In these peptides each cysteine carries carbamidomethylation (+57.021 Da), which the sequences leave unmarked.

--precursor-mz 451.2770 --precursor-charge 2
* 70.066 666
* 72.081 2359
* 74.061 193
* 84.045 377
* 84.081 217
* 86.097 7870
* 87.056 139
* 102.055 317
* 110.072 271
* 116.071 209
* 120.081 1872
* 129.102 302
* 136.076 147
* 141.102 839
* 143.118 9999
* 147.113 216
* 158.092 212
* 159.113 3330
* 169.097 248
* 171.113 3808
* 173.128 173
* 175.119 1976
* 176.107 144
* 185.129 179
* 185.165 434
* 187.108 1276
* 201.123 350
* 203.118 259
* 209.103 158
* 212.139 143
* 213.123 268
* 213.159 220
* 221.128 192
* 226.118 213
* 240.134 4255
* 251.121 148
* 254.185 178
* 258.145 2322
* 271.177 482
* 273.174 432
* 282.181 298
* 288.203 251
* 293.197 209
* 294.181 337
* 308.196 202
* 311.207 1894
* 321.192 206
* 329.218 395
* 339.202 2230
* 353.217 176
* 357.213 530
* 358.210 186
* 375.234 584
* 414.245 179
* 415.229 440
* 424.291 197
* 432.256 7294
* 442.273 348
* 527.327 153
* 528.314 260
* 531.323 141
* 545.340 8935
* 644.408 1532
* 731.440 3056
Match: GLSVIGSLR 0.99
Mods: none; Elemental formula: C39H72N12O12; Calculated mass: 900.5393 Da; Share of listed intensity explained: 85%; Protein match: Farnesyl pyrophosphate synthase (fdps, A0A8C4EZ64); Residues: 66-74
Fragment ions:
175.119  y(1)+
288.203  y(2)+
375.234  y(3)+
432.256  y(4)+
545.340  y(5)+
273.174  y(5)++
644.408  y(6)+
731.440  y(7)+
171.113  b(2)+
258.145  b(3)+
357.213  b(4)+
158.092  y(1)-NH3+
271.177  y(2)-NH3+
358.210  y(3)-NH3+
414.245  y(4)-H2O+
415.229  y(4)-NH3+
528.314  y(5)-NH3+
240.134  b(3)-H2O+
339.202  b(4)-H2O+
143.118  a(2)+
329.218  a(4)+
442.273  precursor-H2O++
159.113  int(SV-CO)
169.097  int(SV-H2O)
173.128  int(LS-CO)
185.165  int(VI-CO)
187.108  int(SV)
201.123  int(LS)
213.159  int(VI)
72.081  immonium V
86.097  immonium L/I

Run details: Species sampled: Dicentrarchus labrax. The sample: material: liver; time: 85 days of feeding. Protein cleavage by trypsin. Instrument used: Q Exactive.